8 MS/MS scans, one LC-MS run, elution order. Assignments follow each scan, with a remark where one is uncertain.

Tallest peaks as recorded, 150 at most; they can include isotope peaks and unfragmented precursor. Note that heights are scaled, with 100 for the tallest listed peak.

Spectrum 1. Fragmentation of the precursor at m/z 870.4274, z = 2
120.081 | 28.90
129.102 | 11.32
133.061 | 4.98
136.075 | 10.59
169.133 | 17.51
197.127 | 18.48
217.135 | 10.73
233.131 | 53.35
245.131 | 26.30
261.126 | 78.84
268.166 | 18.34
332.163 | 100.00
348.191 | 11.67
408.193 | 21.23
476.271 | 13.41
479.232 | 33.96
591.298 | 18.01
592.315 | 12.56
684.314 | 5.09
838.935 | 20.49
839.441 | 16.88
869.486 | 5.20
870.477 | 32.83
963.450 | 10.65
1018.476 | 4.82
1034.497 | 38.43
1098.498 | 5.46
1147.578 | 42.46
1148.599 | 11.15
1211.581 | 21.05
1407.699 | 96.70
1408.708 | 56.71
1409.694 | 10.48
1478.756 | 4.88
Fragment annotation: y6 684.314, y10 1098.498, y11 +L 1211.581, y13 +PV 1407.699, y14 +A 1478.756, b2 +M[+15.9949]I 261.126, b3 +A 332.163, y1-18 129.102, b2-64 197.127, b3-64 268.166, a2 233.131, Imm-Y 136.075, y13+i 1408.708
Candidate sequences:
1. M[+15.9949]IAPVLDDIASTYEGK selected as M+1 (70%)

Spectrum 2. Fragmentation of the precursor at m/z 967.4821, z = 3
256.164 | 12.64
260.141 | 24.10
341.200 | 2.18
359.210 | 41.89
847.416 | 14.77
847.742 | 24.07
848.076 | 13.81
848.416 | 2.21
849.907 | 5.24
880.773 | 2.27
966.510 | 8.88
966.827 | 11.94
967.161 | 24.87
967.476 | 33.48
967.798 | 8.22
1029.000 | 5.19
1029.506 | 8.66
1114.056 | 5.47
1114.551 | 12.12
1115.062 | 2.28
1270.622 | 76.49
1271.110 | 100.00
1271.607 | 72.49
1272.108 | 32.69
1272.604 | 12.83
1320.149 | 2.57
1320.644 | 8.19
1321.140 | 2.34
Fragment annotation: y8 1029.506, y14(2+) 849.907, y17(2+) +C[+57.0215]VV 1029.000, y19(2+) +GI 1114.056, y22(2+) +PSE 1270.622, y22(3+) 847.416, y23(2+) +V 1320.149, b2 +MK 260.141, b3 +V 359.210, b3-18 341.200, y19(2+)+i 1114.551, y19(2+)+2i 1115.062, y23(2+)+i 1320.644, y23(2+)+2i 1321.140
Candidate sequences:
1. MKVPSEGIC[+57.0215]VVPDMLRGDVEIPWDR selected as M+2 (85%)
Modified residues: carbamidomethylation on C9 | Residues whose order the peaks leave open: M1-K2, P4-E6, G7-I8, C9-V11, P12-G17, D18-R25

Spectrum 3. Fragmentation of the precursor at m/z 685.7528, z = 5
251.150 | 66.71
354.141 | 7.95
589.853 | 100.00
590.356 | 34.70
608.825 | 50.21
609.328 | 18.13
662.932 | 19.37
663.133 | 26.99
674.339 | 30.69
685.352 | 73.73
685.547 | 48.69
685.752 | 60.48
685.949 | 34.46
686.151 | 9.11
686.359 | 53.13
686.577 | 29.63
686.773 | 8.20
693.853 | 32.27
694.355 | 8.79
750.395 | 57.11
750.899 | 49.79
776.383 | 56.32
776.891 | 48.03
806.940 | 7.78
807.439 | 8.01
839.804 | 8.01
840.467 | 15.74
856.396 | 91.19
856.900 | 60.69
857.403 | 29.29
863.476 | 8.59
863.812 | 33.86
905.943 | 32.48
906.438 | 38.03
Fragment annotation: y11(2+) 608.825, y12(2+) +M 674.339, y14(2+) +GF 776.383, y15(2+) +C[+57.0215] 856.396, y16(2+) +V 905.943, b2 +LH 251.150, b12(2+) 693.853, b13(2+) +L 750.395, b14(2+) +I 806.940, parent(5+) 685.352, y11(2+)+i 609.328, parent(5+)+i 685.547, parent(5+)+2i 685.752, parent(5+)+3i 685.949, b12(2+)+i 694.355, b13(2+)+i 750.899, y14(2+)+i 776.891, b14(2+)+i 807.439, y15(2+)+i 856.900, y15(2+)+2i 857.403, y16(2+)+i 906.438
Candidate sequences:
1. LHETLQELGHLDLIVC[+57.0215]GFMSHSSVSTTVRR selected as M+2 (85%)
2. LHETLQELGHLDIIVC[+57.0215]GFMSHSSVSTTVRR selected as M+2 (5%)
The I/L forms fit the peaks equally well.
Modified residues: carbamidomethylation on C16 | Residues whose order the peaks leave open: L1-H2, E3-D12, G17-F18, S20-R30

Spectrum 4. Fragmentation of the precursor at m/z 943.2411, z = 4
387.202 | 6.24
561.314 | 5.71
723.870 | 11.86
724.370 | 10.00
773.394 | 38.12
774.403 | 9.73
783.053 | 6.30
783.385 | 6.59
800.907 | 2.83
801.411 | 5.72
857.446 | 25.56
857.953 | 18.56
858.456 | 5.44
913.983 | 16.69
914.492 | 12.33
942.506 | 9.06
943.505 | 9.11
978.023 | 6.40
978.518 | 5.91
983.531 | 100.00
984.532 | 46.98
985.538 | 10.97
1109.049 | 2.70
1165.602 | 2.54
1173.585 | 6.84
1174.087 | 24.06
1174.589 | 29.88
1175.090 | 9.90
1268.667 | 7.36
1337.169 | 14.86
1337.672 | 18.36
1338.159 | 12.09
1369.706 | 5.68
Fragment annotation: y4 561.314, y6 +PD 773.394, y6(2+) 387.202, y8 +PL 983.531, y11 +GDL 1268.667, y12 +T 1369.706, b13(2+) 723.870, b15(2+) +PG 800.907, b16(2+) +L 857.446, b17(2+) +L 913.983, b18(2+) +Q 978.023, b25(2+) 1337.169, b13(2+)+i 724.370, y6+i 774.403, b15(2+)+i 801.411, b16(2+)+i 857.953, b16(2+)+2i 858.456, b17(2+)+i 914.492, b18(2+)+i 978.518, y8+i 984.532, y8+2i 985.538, b25(2+)+i 1337.672
Candidate sequences:
1. EVQAGHLRPEDITPGLLQTC[+57.0215]LATGDLPLPDLC[+57.0215]IR selected as M+1 (90%)
Modified residues: carbamidomethylation on C20 and carbamidomethylation on C32 | Residues whose order the peaks leave open: E1-T13, P14-G15, T19-A22, G24-D25, P27-L28, P29-D30, L31-R34

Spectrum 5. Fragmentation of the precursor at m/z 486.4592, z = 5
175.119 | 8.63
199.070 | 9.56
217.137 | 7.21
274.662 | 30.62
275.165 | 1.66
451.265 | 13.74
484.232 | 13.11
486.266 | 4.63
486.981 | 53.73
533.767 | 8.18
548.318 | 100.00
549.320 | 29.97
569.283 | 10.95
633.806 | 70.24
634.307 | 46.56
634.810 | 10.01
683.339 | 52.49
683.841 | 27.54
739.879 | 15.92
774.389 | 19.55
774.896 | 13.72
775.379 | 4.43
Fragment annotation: y1 +R 175.119, y3 +YI 451.265, y4 +P 548.318, y4(2+) 274.662, b9(2+) 484.232, b10(2+) +V 533.767, b11(2+) +A 569.283, b12(2+) +E 633.806, b13(2+) +V 683.339, b14(2+) +L 739.879, b15-18(2+) 774.389, y4(2+)+i 275.165, y4+i 549.320, b12(2+)+i 634.307, b12(2+)+2i 634.810, b13(2+)+i 683.841, b15-18(2+)+i 774.896
Candidate sequences:
1. TLDRDAASHVAEVLSEALPYIR selected as M+2 (90%)
Modified residues: none | Residues whose order the peaks leave open: T1-H9, S15-L18, Y20-I21

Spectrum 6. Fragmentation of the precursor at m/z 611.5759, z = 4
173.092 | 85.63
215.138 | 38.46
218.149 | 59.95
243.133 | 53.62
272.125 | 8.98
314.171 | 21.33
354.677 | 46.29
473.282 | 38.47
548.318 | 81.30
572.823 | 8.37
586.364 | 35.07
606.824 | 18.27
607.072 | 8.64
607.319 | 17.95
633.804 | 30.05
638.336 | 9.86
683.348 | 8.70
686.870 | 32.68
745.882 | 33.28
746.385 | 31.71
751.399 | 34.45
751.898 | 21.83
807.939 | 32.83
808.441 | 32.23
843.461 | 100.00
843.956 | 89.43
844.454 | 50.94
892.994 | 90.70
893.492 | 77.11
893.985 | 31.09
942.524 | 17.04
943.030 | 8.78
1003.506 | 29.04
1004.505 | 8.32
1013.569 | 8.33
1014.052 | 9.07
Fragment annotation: y4 473.282, y5 +I 586.364, y10(2+) 572.823, y11(2+) +M 638.336, y13(2+) +SQ 745.882, b6-18(2+) 354.677, parent-18(4+) 606.824, parent-17(4+) 607.072, parent-17(4+)+i 607.319, y13(2+)+i 746.385
Candidate sequences:
1. QAFIEHLISQMTEAEKIGQLR selected as M+1 (90%)
Modified residues: none | Residues whose order the peaks leave open: Q1-I8, S9-Q10, T12-K16, G18-R21

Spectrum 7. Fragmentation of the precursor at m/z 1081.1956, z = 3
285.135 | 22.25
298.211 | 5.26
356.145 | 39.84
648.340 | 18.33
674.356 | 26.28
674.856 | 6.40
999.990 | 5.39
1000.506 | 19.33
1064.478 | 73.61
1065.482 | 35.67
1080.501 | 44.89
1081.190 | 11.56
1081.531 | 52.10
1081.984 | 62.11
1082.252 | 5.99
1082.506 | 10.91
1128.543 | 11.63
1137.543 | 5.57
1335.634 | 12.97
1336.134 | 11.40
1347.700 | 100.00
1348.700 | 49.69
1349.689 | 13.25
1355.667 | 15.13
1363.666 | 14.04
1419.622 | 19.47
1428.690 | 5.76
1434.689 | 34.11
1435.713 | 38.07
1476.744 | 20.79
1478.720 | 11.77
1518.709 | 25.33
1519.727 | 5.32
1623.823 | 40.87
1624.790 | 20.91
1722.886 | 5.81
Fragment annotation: y7 648.340, y13 1347.700, y13(2+) 674.356, y14 +E 1476.744, y15 +F 1623.823, y16 +V 1722.886, y27(2+) 1478.720, b2 +HF 285.135, b9 1064.478, b12 +PEE 1419.622, b13 +V 1518.709, PEE internal 356.145, y13(2+)+i 674.856, b9+i 1065.482, y13+i 1348.700
Candidate sequences:
1. HFYLSIDGMPEEVVFEPLNEFVSGGGSKR selected as M+1 (45%)
2. HFYLSIDGMPEEVVFEPLNEFVGGGSSKR selected as M+1 (40%)
Another sequence also explains some of the peaks.

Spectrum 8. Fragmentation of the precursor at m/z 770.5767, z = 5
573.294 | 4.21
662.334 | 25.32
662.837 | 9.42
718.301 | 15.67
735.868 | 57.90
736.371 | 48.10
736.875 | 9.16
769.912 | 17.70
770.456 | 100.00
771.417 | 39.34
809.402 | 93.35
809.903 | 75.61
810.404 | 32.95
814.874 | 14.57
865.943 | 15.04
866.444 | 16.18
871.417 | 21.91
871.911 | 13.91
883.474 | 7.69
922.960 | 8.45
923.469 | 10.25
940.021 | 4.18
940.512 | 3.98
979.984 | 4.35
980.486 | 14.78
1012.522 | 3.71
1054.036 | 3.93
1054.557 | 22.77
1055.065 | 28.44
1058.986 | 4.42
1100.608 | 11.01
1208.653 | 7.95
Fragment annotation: y12(2+) 662.334, y13(2+) +F 735.868, y14(2+) +F 809.402, y15(2+) +L 865.943, y16(2+) +N 922.960, y17(2+) +N 979.984, b6 718.301, b15(2+) 814.874, b16(2+) +L 871.417, b19(2+) +FNN 1058.986, y12(2+)+i 662.837, y13(2+)+i 736.371, y13(2+)+2i 736.875, y14(2+)+i 809.903, y14(2+)+2i 810.404, y15(2+)+i 866.444, b16(2+)+i 871.911, y16(2+)+i 923.469, y17(2+)+i 980.486
Candidate sequences:
1. MM[+15.9949]RPGEPPTKDAAETLFNNLFFSAERYDLSAVGR selected as M+2 (55%)
2. M[+15.9949]MRPGEPPTKDAAETLFNNLFFSAERYDLSAVGR selected as M+2 (30%)
The site of the modification is ambiguous.

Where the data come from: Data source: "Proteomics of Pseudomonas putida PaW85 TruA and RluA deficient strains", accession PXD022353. Sample source (organism): Pseudomonas putida KT2440. The study asks how loss of the tRNA pseudouridine synthases TruA or RluA changes the proteome of Pseudomonas putida, in relation to an elevated mutation frequency. Wild-type, truA deletion and rluA deletion strains were grown in three independent cultures each to mid-log phase and compared by label-free whole-cell proteomics. The sample: strain: PaW85 (KT2440 isogenic); material: whole cells; genotype: truA deletion; medium: M9 glucose + casamino acids; time: mid-log phase. Proteins were cut into peptides with trypsin. The data come from LTQ Orbitrap XL.